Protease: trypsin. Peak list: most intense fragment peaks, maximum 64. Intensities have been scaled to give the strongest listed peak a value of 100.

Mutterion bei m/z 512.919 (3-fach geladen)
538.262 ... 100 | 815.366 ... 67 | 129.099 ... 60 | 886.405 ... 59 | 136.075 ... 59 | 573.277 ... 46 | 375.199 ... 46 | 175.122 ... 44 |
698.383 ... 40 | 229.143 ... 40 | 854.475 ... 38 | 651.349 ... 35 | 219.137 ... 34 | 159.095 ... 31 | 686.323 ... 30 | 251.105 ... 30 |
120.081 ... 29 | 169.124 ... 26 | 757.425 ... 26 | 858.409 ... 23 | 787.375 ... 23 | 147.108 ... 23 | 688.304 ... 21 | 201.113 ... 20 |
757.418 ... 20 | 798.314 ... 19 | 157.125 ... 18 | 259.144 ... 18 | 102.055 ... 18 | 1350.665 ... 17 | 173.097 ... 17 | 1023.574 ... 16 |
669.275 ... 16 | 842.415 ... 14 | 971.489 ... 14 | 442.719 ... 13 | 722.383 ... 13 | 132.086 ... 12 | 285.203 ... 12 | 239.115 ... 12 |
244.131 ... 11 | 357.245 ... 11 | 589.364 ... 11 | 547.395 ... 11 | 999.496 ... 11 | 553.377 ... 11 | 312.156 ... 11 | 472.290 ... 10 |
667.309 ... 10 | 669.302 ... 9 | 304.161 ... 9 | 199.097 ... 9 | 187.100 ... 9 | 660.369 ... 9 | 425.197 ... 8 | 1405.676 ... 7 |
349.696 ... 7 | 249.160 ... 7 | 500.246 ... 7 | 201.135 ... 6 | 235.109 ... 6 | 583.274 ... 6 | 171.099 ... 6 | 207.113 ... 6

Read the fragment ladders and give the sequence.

The precursor m/z of 512.919 at charge 3+ translates to a neutral mass of 1535.735 Da.

y ladder, starting at 19.018 for water plus a proton, read from the C-terminus:
y1 175.122: +156.104 = R
y2 304.161: +129.039 = E
y3 375.199: +71.038 = A
y4 538.262: +163.063 = Y
y5 651.349: +113.087 = L/I
y6 722.383: +71.034 = A
y ion 1350.665: +628.282 = an unresolved gap
Beyond the last y ion, up to the whole peptide (MH+): 186.08 = W

Take a proton (1.007) as the start and read the b series from the N-terminus:
b ion 686.323: +685.316 = an unresolved gap
b ion 815.366: +129.043 = E
b ion 886.405: +71.039 = A
b ion 999.496: +113.091 = L/I

Across the two ladders, b 686.323 to the complement of y 1350.665: 499.24 = an unresolved gap

Putting the steps together: W{499.24}EALYAER. This is not a full sequence. Each L may be isoleucine.

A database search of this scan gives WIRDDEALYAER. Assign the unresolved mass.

IRDD weighs 499.239, for the gap of 499.24.
Total: 1535.737 Da calculated, 1535.735 Da from the precursor.

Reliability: 0.99
Annotated peaks: 175.122 y1; 304.161 y2; 375.199 y3; 538.262 y4; 651.349 y5; 722.383 y6; 1350.665 y11; 686.323 b5; 815.366 b6; 886.405 b7; 999.496 b8; 500.246 b8(2+); 669.302 b5-17; 787.375 a6; 858.409 a7; 971.489 a8; 102.055 immonium E; 136.075 immonium Y